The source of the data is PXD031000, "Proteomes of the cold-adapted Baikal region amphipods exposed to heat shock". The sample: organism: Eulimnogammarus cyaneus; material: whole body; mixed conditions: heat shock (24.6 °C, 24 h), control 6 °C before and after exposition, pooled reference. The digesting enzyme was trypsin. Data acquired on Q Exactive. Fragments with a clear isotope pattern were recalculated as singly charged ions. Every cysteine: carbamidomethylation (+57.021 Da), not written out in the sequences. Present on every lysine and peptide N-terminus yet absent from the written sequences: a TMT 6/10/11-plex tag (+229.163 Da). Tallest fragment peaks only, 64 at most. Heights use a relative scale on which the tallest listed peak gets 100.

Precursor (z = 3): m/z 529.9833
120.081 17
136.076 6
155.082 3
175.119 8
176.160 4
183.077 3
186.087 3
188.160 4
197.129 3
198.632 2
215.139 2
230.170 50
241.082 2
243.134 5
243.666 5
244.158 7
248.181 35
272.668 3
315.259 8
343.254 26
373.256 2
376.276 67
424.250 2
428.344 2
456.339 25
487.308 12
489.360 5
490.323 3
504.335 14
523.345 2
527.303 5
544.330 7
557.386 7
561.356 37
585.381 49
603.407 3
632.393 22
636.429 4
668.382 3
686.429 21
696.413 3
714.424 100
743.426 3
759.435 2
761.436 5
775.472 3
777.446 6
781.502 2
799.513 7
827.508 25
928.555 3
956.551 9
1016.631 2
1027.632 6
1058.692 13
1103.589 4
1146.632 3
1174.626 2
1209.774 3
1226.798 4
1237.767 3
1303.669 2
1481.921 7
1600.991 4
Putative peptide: LLEELEAGQK, 0.99
Molecular formula: C65[13C]8H124N14[15N]2O22
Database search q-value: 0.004
Measured neutral mass: 1586.928 Da
Residues the ladder does not order: none
Assignments:
ion	m/z
y1	376.276
y2	504.335
y3	561.356
y4	632.393
y5	761.436
b1	343.254
b2	456.339
b3	585.381
b4	714.424
b5	827.508
b6	956.551
y2-NH3	487.308
y2-NH3(2+)	244.158
y3-NH3	544.330
y3-NH3(2+)	272.668
y5-H2O	743.426
b4-H2O	696.413
a1	315.259
a2	428.344
a3	557.386
a4	686.429
a5	799.513
a6	928.555
internal GQ	186.087
internal LE-CO	215.139
internal LE	243.134
intact tag	230.170